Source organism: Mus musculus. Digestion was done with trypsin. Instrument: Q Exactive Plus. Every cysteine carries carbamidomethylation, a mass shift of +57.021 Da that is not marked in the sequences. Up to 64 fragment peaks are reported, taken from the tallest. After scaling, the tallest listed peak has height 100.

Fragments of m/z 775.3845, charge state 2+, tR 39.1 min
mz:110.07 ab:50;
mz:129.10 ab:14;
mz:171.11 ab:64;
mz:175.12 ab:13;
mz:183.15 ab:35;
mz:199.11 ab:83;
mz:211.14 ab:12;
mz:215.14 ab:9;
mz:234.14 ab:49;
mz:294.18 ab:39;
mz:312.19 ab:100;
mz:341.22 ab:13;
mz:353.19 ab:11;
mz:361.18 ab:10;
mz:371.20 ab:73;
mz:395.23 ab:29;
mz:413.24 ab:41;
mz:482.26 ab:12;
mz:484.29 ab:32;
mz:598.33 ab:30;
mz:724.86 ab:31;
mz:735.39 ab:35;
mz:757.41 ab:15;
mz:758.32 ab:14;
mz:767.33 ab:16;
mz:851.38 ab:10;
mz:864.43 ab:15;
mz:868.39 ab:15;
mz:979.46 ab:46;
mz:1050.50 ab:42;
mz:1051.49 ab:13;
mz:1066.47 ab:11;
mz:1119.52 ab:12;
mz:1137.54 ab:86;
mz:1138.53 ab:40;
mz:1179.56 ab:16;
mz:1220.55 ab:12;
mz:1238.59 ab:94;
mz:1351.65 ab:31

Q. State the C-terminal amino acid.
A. Lysine, written K.

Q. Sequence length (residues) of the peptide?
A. Its length is 14 residues.

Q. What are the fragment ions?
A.
- 234.14: y2 +SK
- 371.20: y3 +H
- 484.29: y4 +I
- 598.33: y5 +N
- 735.39: y6 +H
- 864.43: y7 +E
- 979.46: y8 +D
- 1050.50: y9 +A
- 1137.54: y10 +S
- 1238.59: y11 +T
- 1351.65: y12 +L
- 724.86: y13^2 +P
- 199.11: b2 +TP
- 312.19: b3 +L
- 413.24: b4 +T
- 1066.47: b10
- 1179.56: b11 +I
- 129.10: y1-H2O
- 353.19: y3-H2O
- 1119.52: y10-H2O
- 1220.55: y11-H2O
- 294.18: b3-H2O
- 395.23: b4-H2O
- 482.26: b5-H2O
- 171.11: a2
- 183.15: PL-CO internal
- 211.14: PL internal
- 215.14: LT internal
- 110.07: imm H

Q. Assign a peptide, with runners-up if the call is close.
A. TPLTSADEHNIHSK
Reliability: confident, 99%

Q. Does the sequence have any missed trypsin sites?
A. Missed sites: 0.